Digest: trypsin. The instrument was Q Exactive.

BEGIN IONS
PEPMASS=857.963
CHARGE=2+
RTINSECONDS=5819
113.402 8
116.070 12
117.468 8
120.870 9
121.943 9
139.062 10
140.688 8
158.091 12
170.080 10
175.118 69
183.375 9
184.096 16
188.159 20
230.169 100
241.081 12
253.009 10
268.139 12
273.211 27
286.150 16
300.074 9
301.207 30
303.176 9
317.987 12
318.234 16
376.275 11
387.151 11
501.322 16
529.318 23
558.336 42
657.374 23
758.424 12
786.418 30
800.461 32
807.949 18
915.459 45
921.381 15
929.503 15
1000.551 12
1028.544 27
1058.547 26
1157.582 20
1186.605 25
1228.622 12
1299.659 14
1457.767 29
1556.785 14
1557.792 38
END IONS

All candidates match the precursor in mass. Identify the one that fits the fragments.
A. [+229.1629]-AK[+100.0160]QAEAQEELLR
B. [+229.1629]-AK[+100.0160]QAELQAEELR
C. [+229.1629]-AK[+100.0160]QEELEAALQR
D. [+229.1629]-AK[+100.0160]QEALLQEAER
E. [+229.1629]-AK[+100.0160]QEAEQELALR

C, [+229.1629]-AK[+100.0160]QEELEAALQR. b and y ion matches: 6 for A, 6 for B, 16 for C, 8 for D and 8 for E.

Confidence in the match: 90%
Ions assigned: 175.12 -> y1 +R, 303.18 -> y2 +Q, 558.34 -> y5 +AAL, 800.46 -> y7 +LE, 929.50 -> y8 +E, 1058.55 -> y9 +E, 1186.61 -> y10 +Q, 301.21 -> b1 +[+229.1629]-A, 529.32 -> b2 +K[+100.0160], 657.37 -> b3 +Q, 786.42 -> b4 +E, 915.46 -> b5 +E, 1028.54 -> b6 +L, 1157.58 -> b7 +E, 1228.62 -> b8 +A, 1299.66 -> b9 +A, 158.09 -> y1-NH3, 286.15 -> y2-NH3, 273.21 -> a1, 501.32 -> a2, 758.42 -> a4, 1000.55 -> a6, 387.15 -> int. QEE, 230.17 -> intact tag